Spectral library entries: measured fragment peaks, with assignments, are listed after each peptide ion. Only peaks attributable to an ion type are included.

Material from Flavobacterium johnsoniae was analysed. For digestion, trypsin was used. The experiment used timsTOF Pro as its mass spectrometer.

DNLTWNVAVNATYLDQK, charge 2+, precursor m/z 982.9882
peak_mz:343.161 height:13 label:b3
peak_mz:356.192 height:17 label:internal AVNA
peak_mz:390.203 height:15 label:y3
peak_mz:426.193 height:24 label:b4-H2O
peak_mz:444.209 height:82 label:b4
peak_mz:526.274 height:11 label:y9²⁺
peak_mz:612.279 height:15 label:b5-H2O
peak_mz:666.351 height:22 label:y5
peak_mz:744.321 height:10 label:b6
peak_mz:767.394 height:24 label:y6
peak_mz:826.375 height:20 label:b7-NH3
peak_mz:843.398 height:53 label:b7
peak_mz:914.434 height:39 label:b8
peak_mz:952.477 height:100 label:y8
peak_mz:1104.551 height:12 label:y10-H2O
peak_mz:1122.586 height:90 label:y10
peak_mz:1335.683 height:11 label:y12
Match confidence: 99%